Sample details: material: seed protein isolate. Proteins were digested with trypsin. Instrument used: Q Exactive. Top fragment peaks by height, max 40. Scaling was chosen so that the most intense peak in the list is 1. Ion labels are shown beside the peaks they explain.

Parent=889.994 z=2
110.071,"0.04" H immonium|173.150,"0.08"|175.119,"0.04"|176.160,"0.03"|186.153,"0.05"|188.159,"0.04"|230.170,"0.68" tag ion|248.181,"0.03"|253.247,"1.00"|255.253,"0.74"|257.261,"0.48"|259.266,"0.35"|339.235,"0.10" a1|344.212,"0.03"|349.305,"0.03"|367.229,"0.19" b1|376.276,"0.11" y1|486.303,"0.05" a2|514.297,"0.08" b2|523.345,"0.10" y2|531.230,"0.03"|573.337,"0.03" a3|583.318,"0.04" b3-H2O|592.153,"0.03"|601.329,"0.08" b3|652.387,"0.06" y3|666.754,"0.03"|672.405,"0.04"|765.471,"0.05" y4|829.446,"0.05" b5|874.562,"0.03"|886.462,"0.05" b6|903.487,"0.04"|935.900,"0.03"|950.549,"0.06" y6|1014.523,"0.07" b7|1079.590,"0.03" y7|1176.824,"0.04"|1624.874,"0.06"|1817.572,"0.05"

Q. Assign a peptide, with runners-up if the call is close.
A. [TMT6plex]-HFSVEGQLEFK[TMT6plex] [0.99]

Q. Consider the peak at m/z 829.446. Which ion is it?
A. m/z 829.446 represents b5, namely the first 5 residues (HFSVE), charge 1+.

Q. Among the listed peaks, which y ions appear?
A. y1, y2, y3, y4, y6 and y7.

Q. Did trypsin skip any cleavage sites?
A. No missed sites.